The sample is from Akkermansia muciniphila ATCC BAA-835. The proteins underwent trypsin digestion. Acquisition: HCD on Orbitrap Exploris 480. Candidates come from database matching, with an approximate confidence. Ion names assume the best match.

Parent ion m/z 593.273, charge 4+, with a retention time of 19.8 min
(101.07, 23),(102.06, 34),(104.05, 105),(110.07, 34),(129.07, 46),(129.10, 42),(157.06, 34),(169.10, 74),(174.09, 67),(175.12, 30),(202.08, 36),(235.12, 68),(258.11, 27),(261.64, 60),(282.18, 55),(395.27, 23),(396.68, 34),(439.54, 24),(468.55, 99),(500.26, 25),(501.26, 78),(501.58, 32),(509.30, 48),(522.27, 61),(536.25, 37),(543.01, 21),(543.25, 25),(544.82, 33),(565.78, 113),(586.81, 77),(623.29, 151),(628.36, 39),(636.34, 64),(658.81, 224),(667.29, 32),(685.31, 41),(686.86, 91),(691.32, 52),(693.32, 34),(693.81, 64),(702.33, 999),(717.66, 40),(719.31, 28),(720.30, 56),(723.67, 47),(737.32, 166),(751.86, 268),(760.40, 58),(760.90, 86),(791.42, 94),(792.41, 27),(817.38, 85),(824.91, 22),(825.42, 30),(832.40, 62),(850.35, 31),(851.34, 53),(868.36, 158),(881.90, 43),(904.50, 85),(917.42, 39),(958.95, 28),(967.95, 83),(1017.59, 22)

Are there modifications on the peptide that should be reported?
Nope.

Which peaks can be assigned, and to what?
175.12 is y1 +R, 522.27 is y4 +PYS, 261.64 is y4^2+, 501.26 is y7^2+ +WRH, 565.78 is y8^2+ +E, 623.29 is y9^2+ +D, 658.81 is y10^2+ +A, 439.54 is y10^3+, 702.33 is y11^2+ +S, 468.55 is y11^3+, 751.86 is y12^2+ +V, 501.58 is y12^3+, 817.38 is y13^2+ +M, 881.90 is y14^2+ +E, 917.42 is y15^2+ +A, 967.95 is y16^2+ +T, 691.32 is y17^3+ +H, 723.67 is y18^3+ +P, 543.01 is y18^4+, 202.08 is b2 +NS, 737.32 is b7, 868.36 is b8 +M, 693.32 is y11-H2O^2+, 693.81 is y11-NH3^2+, 958.95 is y16-H2O^2+, 719.31 is b7-H2O, 720.30 is b7-NH3, 850.35 is b8-H2O, 851.34 is b8-NH3, 174.09 is a2, 235.12 is internal-PH, 536.25 is internal-PHTAE, 667.29 is internal-PHTAEM, 102.06 is imm(E), 104.05 is imm(M), 110.07 is imm(H), 543.25 is y18^4+ iso1

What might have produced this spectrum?
* NSPHTAEMVSADEWRHPYSR (secure, 99%)